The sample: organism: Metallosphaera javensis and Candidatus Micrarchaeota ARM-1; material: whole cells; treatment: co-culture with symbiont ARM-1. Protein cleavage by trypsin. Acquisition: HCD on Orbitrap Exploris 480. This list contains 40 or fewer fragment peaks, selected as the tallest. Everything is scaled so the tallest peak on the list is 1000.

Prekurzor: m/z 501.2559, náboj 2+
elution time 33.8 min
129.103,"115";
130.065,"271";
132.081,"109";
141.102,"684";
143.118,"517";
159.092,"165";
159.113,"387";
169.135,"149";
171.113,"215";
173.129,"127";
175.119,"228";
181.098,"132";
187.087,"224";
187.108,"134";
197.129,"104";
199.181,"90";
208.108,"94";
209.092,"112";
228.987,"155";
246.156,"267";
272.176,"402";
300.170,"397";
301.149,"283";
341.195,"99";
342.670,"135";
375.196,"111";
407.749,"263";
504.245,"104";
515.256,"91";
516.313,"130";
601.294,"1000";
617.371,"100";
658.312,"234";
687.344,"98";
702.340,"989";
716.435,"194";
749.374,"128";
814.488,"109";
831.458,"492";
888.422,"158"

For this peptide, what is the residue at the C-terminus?
That is arginine (R).

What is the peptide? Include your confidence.
LWTPEEAR
Certainty: 99%

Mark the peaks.
159.092 imm(W), 175.119 y1, 246.156 y2, 272.176 a2, 300.170 b2, 301.149 y5^2, 342.670 y6-H2O^2, 375.196 y3, 504.245 y4, 601.294 y5, 702.340 y6, 888.422 y7

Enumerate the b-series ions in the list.
b2.

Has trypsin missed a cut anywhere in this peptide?
The peptide contains none.